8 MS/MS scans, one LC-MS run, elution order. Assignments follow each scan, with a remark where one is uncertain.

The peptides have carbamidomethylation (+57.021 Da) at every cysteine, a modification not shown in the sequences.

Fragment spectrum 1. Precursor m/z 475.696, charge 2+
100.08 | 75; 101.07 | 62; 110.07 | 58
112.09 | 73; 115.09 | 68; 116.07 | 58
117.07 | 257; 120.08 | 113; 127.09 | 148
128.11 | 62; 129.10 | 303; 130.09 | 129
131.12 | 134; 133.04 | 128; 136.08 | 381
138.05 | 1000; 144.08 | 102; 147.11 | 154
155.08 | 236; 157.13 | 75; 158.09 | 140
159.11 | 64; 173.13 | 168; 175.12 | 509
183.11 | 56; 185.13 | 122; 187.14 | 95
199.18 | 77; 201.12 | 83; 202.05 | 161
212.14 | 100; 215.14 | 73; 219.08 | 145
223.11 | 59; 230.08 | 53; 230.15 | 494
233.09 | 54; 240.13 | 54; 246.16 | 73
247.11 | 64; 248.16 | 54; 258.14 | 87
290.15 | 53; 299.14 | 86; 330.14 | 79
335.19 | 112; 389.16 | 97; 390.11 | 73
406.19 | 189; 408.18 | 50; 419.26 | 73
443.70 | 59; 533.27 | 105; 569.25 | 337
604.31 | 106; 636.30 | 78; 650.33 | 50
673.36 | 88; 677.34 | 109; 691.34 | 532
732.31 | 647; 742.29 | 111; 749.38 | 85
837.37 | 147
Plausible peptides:
1. AM[Oxidation]YYCAR (99%)
Mods: oxidation on M2
Theoretical neutral mass: 949.3786 Da
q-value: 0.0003
Peptide ends: one end was not made by the enzyme
Order taken from the database: A1-M2
Annotation: 112.09 [imm R-NH3], 133.04 [imm C(cam)], 136.08 [imm Y], 155.08 [b2-CH4SO], 158.09 [y1-NH3], 175.12 [y1], 219.08 [b2], 246.16 [y2], 389.16 [y3-NH3], 406.19 [y3], 443.70 [precursor-CH4SO++], 569.25 [y4], 732.31 [y5]

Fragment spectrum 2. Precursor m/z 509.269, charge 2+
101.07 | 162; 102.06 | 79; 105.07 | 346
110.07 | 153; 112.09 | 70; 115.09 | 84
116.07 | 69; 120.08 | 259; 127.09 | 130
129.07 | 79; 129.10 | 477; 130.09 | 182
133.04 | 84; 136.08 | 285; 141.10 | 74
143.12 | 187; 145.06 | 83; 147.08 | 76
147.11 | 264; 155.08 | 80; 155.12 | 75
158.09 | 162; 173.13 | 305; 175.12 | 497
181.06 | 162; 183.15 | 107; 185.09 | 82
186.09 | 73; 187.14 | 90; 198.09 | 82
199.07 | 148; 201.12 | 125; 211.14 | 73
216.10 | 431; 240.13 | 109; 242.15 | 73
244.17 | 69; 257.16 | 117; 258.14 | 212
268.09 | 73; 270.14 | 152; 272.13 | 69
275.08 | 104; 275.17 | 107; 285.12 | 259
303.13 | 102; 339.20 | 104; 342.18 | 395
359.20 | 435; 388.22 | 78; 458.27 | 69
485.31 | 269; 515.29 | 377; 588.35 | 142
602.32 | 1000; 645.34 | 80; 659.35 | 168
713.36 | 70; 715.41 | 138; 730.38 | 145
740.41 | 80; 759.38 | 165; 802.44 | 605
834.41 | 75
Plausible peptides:
1. SQSISGVPSR (99%)
Mods: none
Theoretical neutral mass: 1016.5251 Da
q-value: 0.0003
Peptide ends: one end was not made by the enzyme
Order taken from the database: S1-Q2, P8-S9
Annotation: 101.07 [imm Q], 112.09 [imm R-NH3], 145.06 [internal SG], 158.09 [y1-NH3], 173.13 [internal SI-CO], 175.12 [y1], 185.09 [internal PS], 198.09 [b2-H2O], 199.07 [b2-NH3], 201.12 [internal SI], 216.10 [b2], 240.13 [internal ISG-H2O], 258.14 [internal ISG], 285.12 [b3-H2O], 303.13 [b3], 342.18 [y3-NH3], 359.20 [y3], 458.27 [y4], 515.29 [y5], 602.32 [y6], 715.41 [y7], 802.44 [y8]

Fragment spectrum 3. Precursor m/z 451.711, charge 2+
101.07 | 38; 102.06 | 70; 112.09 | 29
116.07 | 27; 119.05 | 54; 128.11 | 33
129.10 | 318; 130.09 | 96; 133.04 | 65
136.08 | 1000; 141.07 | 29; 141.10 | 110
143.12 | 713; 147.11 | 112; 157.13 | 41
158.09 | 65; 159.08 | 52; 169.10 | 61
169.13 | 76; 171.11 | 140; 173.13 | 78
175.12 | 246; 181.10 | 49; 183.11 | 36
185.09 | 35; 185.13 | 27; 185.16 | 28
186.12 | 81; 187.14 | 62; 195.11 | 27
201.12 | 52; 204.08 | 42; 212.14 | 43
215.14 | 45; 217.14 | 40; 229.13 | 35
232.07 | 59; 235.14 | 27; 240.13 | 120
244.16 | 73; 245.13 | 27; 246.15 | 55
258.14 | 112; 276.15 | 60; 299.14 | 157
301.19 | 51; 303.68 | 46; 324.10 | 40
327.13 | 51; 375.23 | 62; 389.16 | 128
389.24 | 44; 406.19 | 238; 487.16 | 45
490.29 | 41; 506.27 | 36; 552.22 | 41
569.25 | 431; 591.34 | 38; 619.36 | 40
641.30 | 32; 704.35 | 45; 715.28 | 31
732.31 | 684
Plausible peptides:
1. AVYYCAR (99%)
Mods: only the fixed ones
Theoretical neutral mass: 901.4116 Da
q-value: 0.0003
Peptide ends: one end was not made by the enzyme
Order taken from the database: A1-V2
Annotation: 112.09 [imm R-NH3], 133.04 [imm C(cam)], 136.08 [imm Y], 143.12 [a2], 158.09 [y1-NH3], 171.11 [b2], 175.12 [y1], 204.08 [internal CA-CO], 229.13 [y2-NH3], 232.07 [internal CA], 246.15 [y2], 299.14 [internal YY-CO], 324.10 [internal YC], 327.13 [internal YY], 389.16 [y3-NH3], 406.19 [y3], 487.16 [internal YYC], 552.22 [y4-NH3], 569.25 [y4], 715.28 [y5-NH3], 732.31 [y5]

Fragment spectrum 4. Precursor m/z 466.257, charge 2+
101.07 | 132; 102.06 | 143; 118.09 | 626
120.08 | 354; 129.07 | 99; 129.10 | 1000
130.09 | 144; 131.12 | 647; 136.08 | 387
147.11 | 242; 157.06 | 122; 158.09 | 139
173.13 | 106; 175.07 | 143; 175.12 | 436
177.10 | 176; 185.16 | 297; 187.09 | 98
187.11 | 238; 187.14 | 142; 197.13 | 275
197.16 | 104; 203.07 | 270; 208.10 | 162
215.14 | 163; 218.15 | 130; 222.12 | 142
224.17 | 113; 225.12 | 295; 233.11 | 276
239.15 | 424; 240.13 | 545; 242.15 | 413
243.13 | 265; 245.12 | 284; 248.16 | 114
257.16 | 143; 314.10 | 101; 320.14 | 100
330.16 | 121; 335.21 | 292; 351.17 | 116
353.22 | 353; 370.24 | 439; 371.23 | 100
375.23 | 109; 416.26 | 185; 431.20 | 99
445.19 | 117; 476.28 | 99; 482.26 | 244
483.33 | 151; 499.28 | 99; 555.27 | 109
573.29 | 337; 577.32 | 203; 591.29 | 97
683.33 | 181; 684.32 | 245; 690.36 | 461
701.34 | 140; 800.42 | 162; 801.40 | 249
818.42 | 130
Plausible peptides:
1. IQKLESDV (99%)
Mods: none
Theoretical neutral mass: 930.5022 Da
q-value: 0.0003
Peptide ends: one end was not made by the enzyme
Order taken from the database: none
Annotation: 101.07 [imm Q], 102.06 [imm E], 118.09 [y1], 225.12 [b2-NH3], 233.11 [y2], 242.15 [b2], 320.14 [y3], 330.16 [internal LES], 353.22 [b3-NH3], 370.24 [b3], 371.23 [internal KLE], 445.19 [internal LESD], 483.33 [b4], 499.28 [internal QKLE], 690.36 [y6], 800.42 [y7-H2O], 801.40 [y7-NH3], 818.42 [y7]

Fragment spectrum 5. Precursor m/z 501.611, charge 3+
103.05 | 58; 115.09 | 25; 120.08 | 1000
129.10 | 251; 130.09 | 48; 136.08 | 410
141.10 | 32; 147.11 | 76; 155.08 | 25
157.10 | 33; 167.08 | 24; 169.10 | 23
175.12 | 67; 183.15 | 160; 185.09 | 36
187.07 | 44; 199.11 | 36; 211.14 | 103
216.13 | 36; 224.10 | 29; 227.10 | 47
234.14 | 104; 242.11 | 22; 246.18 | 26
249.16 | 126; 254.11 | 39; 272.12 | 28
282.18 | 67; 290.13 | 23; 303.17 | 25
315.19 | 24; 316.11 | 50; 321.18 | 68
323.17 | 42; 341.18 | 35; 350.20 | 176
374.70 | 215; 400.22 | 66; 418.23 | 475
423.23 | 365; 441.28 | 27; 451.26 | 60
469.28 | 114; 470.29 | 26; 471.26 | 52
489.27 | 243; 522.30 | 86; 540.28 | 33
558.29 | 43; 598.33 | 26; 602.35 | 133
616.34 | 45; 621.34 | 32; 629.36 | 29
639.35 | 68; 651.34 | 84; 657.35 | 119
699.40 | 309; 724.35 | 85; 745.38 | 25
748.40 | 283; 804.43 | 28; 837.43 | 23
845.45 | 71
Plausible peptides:
1. STKGPSVFPLAPSSK (99%)
Mods: none
Theoretical neutral mass: 1501.8140 Da
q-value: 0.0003
Peptide ends: one end was not made by the enzyme
Order taken from the database: S1-P5
Annotation: 120.08 [imm F], 129.10 [y1-H2O], 130.09 [y1-NH3], 141.10 [internal AP-CO], 147.11 [y1], 155.08 [internal GP], 157.10 [internal PS-CO], 167.08 [internal PS-H2O], 169.10 [internal AP], 183.15 [internal PL-CO], 185.09 [internal PS], 211.14 [internal PL], 216.13 [y2-H2O], 224.10 [internal GPS-H2O], 234.14 [y2], 242.11 [internal GPS], 254.11 [internal PSS-H2O], 272.12 [internal PSS], 282.18 [internal PLA], 303.17 [y3-H2O], 321.18 [y3], 341.18 [internal GPSV], 350.20 [y7++], 400.22 [y4-H2O], 418.23 [y4], 471.26 [b5], 489.27 [y5], 540.28 [b6-H2O], 558.29 [b6], 602.35 [y6], 629.36 [a7], 639.35 [b7-H2O], 657.35 [b7], 699.40 [y7], 804.43 [b8]

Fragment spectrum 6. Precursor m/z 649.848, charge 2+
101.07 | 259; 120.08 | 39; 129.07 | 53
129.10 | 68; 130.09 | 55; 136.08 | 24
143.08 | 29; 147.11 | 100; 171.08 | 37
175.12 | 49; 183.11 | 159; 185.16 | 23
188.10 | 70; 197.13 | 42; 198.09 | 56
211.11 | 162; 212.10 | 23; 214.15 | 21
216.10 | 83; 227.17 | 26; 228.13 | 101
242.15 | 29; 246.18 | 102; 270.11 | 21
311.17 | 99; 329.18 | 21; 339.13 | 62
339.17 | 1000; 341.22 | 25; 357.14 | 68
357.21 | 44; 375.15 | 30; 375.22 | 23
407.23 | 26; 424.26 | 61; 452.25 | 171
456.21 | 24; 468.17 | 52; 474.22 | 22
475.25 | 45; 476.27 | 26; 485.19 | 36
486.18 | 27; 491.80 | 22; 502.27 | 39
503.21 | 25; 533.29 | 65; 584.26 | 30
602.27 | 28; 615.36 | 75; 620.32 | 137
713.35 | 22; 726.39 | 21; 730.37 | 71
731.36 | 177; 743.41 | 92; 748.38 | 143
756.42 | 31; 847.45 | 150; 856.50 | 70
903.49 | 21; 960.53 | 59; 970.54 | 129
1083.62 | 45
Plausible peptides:
1. TNPRSIQNNVR (55%)
Annotation: 101.07 [imm Q], 175.12 [y1], 188.10 [a2], 198.09 [b2-H2O], 216.10 [b2], 502.27 [y4], 726.39 [y6-NH3], 743.41 [y6]

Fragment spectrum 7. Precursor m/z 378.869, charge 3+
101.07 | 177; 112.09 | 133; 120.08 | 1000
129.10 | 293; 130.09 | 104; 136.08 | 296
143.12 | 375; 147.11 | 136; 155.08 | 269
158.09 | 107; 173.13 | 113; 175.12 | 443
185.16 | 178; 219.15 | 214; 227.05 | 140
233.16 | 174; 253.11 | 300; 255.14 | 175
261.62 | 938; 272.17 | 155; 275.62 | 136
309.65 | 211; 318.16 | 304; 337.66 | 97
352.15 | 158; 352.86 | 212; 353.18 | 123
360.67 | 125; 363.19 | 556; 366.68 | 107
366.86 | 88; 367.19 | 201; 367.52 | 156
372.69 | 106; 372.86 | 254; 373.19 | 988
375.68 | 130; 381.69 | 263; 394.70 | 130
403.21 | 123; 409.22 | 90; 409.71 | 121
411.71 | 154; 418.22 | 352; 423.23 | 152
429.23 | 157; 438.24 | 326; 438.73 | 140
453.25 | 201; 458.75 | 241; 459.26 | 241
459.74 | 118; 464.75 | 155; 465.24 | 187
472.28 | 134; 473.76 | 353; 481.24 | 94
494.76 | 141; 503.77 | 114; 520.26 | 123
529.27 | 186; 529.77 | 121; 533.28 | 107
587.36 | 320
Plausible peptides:
1. KLNLENIPR with a calcium ion in place of two protons (+37.947 Da) (unlocalised) (30%)
Annotation: 112.09 [imm R-NH3], 158.09 [y1-NH3], 175.12 [y1], 255.14 [y2-NH3], 272.17 [y2], 309.65 [b5-H2O++], 372.86 [precursor-H2O+++], 373.19 [precursor-NH3+++], 375.68 [b6++]

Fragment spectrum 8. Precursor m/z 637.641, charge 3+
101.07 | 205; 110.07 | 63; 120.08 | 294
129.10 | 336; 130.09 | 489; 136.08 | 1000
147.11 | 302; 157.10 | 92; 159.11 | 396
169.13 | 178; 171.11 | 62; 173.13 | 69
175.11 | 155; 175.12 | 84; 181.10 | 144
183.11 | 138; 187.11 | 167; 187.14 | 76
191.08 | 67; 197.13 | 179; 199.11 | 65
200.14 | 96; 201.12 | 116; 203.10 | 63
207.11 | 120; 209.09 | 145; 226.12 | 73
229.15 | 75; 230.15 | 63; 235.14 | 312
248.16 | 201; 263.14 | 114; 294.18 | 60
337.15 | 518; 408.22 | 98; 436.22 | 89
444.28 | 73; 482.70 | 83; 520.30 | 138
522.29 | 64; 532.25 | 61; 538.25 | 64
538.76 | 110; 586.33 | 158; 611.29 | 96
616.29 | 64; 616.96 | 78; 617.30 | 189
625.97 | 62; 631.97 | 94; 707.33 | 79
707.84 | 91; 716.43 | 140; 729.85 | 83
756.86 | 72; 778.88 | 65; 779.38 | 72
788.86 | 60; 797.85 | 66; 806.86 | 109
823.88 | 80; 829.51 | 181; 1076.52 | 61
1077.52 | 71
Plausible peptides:
1. EPQVYTLPPSRDELTK and a calcium ion in place of two protons (+37.947 Da), position not fixed by the fragments (40%)
Annotation: 101.07 [imm Q], 129.10 [y1-H2O], 130.09 [y1-NH3], 136.08 [imm Y], 147.11 [y1], 199.11 [a2], 209.09 [b2-H2O], 230.15 [y2-H2O], 248.16 [y2], 337.15 [b3-H2O], 436.22 [b4-H2O], 532.25 [y9-NH3++], 617.30 [b5], 631.97 [precursor-NH3+++], 778.88 [y13++], 779.38 [y13++ isotope], 823.88 [b14-NH3++]

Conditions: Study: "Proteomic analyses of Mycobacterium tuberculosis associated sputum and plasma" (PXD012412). The study covers Mycobacterium tuberculosis and Homo sapiens. Proteomic survey of sputum and blood plasma from people with active tuberculosis, latent tuberculosis and healthy individuals, aiming to find biomarkers that distinguish infection outcomes. Proteins digested by filter-aided sample preparation (FASP) with trypsin; shotgun LC-MS/MS on an Ultimate 3000 nano-LC coupled to a Q Exactive mass spectrometer, data-dependent acquisition. Conditions of this sample: extract: FASP tryptic digest. The peptides result from digestion with trypsin. Acquisition: HCD on Q Exactive.